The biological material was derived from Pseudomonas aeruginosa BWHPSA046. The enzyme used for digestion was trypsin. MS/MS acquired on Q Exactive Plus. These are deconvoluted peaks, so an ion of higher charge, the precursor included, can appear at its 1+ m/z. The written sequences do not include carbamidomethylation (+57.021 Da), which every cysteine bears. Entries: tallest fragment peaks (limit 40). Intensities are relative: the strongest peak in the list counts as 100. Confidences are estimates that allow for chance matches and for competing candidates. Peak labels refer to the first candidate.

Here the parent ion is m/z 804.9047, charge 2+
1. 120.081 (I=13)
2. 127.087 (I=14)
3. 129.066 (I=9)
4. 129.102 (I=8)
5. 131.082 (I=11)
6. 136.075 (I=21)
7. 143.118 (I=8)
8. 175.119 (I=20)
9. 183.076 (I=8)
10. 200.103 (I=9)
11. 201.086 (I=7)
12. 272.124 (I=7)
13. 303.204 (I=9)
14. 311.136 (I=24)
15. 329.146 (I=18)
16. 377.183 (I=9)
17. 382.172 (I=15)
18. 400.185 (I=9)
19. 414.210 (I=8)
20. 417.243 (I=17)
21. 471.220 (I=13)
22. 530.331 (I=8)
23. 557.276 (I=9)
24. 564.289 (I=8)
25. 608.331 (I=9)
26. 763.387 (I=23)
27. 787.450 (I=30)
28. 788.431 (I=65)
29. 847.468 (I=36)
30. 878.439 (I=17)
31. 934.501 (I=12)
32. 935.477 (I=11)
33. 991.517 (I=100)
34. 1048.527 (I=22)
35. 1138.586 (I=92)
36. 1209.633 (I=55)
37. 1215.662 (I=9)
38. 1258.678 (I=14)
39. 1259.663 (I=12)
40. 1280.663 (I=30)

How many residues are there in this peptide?
Its length is 15 residues.

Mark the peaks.
175.119: y(1)
417.243: y(3)
847.468: y(7)
934.501: y(8)
991.517: y(9)
1138.586: y(10)
1209.633: y(11)
1280.663: y(12)
201.086: b(2)
329.146: b(3)
400.185: b(4)
471.220: b(5)
183.076: b(2)-H2O
311.136: b(3)-H2O
382.172: b(4)-H2O
200.103: AQ internal
120.081: imm(F)
136.075: imm(Y)

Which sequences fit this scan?
EAQAAFGSPAVYLER
Confidence: 99%

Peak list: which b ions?
b2, b3, b4 and b5.

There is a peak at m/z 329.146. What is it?
The identity of the m/z 329.146 peak is b(3): the first 3 residues (EAQ), charge 1+.